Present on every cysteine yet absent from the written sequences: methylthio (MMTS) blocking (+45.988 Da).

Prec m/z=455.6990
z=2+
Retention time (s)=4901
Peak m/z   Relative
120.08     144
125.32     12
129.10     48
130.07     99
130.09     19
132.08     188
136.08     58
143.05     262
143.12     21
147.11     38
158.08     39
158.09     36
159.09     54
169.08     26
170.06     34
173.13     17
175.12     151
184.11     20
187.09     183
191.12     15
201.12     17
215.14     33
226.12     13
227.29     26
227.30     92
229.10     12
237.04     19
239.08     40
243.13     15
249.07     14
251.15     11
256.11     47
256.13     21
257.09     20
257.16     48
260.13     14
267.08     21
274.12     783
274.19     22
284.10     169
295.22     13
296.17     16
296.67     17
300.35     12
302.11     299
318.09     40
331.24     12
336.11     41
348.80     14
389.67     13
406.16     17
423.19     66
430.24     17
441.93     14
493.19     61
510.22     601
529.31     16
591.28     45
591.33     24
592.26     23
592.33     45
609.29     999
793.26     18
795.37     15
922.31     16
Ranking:
  DWVSCVR (0.99)
Elemental formula: C38H59N11O11S2
Monoisotopic mass: 909.3837 Da
Precursor mass error: -0.3 ppm
Backbone bonds with an ion: 6 of 6
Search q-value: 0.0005
Protein match: Small ribosomal subunit protein RACK1z (RACK1A, O24456)
Position in protein: 151-157
Protein's organism: Arabidopsis thaliana
Precursor neutral mass: 909.383 Da
Order not fixed by the main ion series: none
Ion assignments:
175.12  y1+
274.19  y2+
423.19  y3+
510.22  y4+
609.29  y5+
795.37  y6+
302.11  b2+
158.09  y1-NH3+
257.16  y2-NH3+
406.16  y3-NH3+
493.19  y4-NH3+
591.28  y5-H2O+
592.26  y5-NH3+
389.67  y6-NH3++
284.10  b2-H2O+
274.12  a2+
237.04  int. SC
249.07  int. CV
318.09  int. VSC-H2O
336.11  int. VSC
159.09  imm W

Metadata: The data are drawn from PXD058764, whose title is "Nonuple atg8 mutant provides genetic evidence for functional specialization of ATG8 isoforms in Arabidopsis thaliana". Sampled organism(s): Arabidopsis thaliana. Recorded for this sample: strain: Col-0; material: seedlings, 7-day-old; extract: streptavidin pull-down of biotinylated proteins, on-bead trypsin digest. Digestion of the proteins employed trypsin. Tandem mass spectra were obtained on Orbitrap Exploris 480 by means of HCD fragmentation.